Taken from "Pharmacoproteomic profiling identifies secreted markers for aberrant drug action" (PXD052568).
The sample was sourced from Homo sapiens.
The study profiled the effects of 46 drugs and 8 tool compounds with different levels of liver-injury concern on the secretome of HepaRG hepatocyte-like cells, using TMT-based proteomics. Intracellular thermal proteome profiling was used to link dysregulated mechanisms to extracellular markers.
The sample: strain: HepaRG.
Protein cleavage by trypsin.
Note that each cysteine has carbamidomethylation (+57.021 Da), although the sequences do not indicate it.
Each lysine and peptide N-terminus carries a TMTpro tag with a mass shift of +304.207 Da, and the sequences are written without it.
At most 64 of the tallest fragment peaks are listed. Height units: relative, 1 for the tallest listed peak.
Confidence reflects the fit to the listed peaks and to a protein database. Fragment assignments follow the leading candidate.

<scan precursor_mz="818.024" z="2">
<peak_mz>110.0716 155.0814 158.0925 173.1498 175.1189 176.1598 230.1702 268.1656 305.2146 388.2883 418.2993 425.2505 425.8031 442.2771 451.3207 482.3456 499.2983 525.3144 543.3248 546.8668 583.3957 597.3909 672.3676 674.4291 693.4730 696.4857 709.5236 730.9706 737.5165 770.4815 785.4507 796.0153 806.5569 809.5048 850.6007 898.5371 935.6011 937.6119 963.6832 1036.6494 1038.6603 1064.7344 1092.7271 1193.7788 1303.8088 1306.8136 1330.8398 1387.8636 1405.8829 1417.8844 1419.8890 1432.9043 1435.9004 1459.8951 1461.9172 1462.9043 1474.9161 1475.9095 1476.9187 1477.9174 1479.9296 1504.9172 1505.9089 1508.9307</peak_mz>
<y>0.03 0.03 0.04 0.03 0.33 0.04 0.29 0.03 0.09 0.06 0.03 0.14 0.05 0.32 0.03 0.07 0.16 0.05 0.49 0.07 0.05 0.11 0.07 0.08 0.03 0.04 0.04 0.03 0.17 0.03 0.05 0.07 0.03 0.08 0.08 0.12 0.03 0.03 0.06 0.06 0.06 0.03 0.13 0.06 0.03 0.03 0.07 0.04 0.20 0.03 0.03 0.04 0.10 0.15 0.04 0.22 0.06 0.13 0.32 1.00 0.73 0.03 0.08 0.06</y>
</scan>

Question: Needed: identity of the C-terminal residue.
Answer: R = arginine.

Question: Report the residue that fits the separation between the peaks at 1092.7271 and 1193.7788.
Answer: Measured gap 101.0517 versus residue mass 101.0477: a match to threonine (T).

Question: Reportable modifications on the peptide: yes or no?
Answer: Nope.

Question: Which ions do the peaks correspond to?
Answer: {"158.0925": "y1-NH3+", "175.1189": "y1+", "268.1656": "internal-PGI", "305.2146": "intact tag", "425.2505": "y4-NH3+", "442.2771": "y4+", "525.3144": "y5-H2O+", "543.3248": "y5+", "546.8668": "b4++", "597.3909": "b5++", "672.3676": "y6+", "674.4291": "b7++", "709.5236": "a1+", "730.9706": "b8++", "737.5165": "b1+", "785.4507": "y7+", "809.5048": "precursor-NH3++", "850.6007": "b2+", "898.5371": "y8+", "963.6832": "b3+", "1064.7344": "a4+", "1092.7271": "b4+", "1193.7788": "b5+"}

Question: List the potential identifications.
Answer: KIIETPGIR - confident, 99%

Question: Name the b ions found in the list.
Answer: b1, b2, b3, b4, b5, b7 and b8.

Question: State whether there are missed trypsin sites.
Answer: The peptide has 1, after K1.

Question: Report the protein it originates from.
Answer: Leucine-rich PPR motif-containing protein, mitochondrial (LRPPRC, P42704), residues 909 to 917.

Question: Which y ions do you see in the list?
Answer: y1, y4, y5, y6, y7 and y8.